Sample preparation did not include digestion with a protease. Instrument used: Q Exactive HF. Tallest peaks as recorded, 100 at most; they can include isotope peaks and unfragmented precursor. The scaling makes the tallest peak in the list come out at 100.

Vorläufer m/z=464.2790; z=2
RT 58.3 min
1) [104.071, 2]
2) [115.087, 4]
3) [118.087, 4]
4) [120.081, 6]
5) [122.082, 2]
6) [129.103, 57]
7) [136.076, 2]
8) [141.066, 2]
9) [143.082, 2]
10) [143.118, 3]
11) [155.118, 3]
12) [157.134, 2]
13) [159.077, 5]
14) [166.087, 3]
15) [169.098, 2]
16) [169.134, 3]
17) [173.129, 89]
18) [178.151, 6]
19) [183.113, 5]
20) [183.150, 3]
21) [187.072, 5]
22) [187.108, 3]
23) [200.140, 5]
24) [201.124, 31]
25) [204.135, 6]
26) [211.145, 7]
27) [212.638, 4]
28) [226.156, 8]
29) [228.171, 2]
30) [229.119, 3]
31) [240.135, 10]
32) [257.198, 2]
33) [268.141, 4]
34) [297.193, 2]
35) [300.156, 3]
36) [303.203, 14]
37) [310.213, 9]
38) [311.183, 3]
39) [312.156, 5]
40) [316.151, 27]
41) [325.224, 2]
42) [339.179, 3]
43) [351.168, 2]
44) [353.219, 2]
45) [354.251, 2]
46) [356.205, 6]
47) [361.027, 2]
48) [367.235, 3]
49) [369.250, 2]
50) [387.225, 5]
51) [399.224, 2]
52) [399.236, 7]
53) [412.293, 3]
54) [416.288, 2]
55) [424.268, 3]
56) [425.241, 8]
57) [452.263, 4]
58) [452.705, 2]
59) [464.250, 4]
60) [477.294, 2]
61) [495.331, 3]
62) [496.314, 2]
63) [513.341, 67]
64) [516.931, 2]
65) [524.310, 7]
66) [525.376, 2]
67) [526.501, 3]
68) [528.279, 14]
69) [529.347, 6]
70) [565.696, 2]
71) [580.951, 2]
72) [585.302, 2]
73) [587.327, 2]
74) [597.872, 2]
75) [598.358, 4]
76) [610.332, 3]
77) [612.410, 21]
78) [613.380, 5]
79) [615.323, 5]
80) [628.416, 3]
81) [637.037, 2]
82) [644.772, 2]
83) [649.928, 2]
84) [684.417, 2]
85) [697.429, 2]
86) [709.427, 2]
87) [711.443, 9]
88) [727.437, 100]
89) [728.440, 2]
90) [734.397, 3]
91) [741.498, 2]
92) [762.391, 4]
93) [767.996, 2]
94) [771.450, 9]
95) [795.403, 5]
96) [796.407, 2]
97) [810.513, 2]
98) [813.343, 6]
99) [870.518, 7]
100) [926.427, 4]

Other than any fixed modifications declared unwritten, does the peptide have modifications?
No, none.

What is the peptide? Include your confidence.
{"SLDVPLVGK": "very strong"}

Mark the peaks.
204.135 [y2], 303.203 [y3], 416.288 [y4], 513.341 [y5], 612.410 [y6], 727.437 [y7], 201.124 [b2], 316.151 [b3], 129.103 [y1-H2O], 187.108 [y2-NH3], 496.314 [y5-NH3], 709.427 [y7-H2O], 183.113 [b2-H2O], 173.129 [a2], 183.150 [internal PL-CO], 211.145 [internal PL], 229.119 [internal LD], 310.213 [internal VPL], 312.156 [internal DVP], 367.235 [internal PLVG], 425.241 [internal LDVP], 728.440 [y7 isotope]

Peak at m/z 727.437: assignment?
The peak at m/z 727.437 is the ion y7, which here means the last 7 residues (DVPLVGK), charge 1+.

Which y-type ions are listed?
y2, y3, y4, y5, y6 and y7.

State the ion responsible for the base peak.
That peak, m/z 727.437, is y7: the last 7 residues (DVPLVGK), charge 1+.

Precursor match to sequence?
The error is -0.3 ppm, given a calculated m/z of 464.2791.